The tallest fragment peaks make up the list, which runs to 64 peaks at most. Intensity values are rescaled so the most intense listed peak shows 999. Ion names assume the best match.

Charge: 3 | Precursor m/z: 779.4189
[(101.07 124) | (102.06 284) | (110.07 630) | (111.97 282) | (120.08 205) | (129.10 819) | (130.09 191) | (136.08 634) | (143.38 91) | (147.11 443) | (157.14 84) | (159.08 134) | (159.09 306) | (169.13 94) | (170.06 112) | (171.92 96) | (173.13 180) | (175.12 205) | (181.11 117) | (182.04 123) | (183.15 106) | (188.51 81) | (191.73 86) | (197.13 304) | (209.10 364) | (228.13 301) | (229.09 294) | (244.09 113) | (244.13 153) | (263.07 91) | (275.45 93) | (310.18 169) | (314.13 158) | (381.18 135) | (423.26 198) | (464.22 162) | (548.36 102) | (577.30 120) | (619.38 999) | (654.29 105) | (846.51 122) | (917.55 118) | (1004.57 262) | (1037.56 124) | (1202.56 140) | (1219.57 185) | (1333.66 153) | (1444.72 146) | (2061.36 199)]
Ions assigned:
147.11,y1+ +K
310.18,y2+ +Y
423.26,y3+ +L
619.38,y5+ +PV
846.51,y7+ +VQ
917.55,y8+ +A
1004.57,y9+ +S
577.30,b5+
129.10,y1-H2O+
130.09,y1-NH3+
1202.56,b11-NH3+
314.13,int PSE
464.22,int KDGY
101.07,imm(Q)
102.06,imm(E)
136.08,imm(Y)
Assignment: IKDGYPSELESISAVQPVLYK
Reliability: 0.90
Theoretical neutral mass: 2335.2311 Da | Matched intensity: 46% | Cleavages seen: 8 of 20 | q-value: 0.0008 | From protein: Uncharacterized protein (TPE_2547, S6A962) | Position in protein: 782-802 | Precursor neutral mass: 2335.235 Da

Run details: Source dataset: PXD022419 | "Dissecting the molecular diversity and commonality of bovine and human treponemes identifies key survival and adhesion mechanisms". Conditions of this sample: organism: Treponema pedis; material: cell pellet. Proteolytic enzyme: trypsin. Data acquired on Q Exactive.